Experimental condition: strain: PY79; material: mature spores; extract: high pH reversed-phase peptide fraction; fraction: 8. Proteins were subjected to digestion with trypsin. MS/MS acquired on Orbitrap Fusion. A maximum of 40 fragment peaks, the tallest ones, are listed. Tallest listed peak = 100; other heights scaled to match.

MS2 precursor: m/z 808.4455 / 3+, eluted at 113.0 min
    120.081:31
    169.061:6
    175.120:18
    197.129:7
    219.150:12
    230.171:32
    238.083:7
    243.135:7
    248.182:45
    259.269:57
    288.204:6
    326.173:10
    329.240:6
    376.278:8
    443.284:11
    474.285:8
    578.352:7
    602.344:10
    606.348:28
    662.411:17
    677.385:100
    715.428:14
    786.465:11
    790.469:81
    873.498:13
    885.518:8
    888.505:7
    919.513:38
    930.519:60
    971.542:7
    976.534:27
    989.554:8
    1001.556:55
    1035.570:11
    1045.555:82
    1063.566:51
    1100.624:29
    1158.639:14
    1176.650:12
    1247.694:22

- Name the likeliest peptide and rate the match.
  (tmt)-VNYALEGSIFVAGSAIQWLR [0.99]

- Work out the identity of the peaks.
  - Imm-F, 120.081
- y1, 175.120
- whole tag, 230.171
- internal LE, 243.135
- y2, 288.204
- b1, 329.240
- b2, 443.284
- y3, 474.285
- a3, 578.352
- y4, 602.344
- b3, 606.348
- b4, 677.385
- y5, 715.428
- y6, 786.465
- b5, 790.469
- y7, 873.498
- b6, 919.513
- y8, 930.519
- b7, 976.534
- y9, 1001.556
- a8, 1035.570
- b8-H2O, 1045.555
- b8, 1063.566
- y10, 1100.624
- b9-H2O, 1158.639
- b9, 1176.650
- y11, 1247.694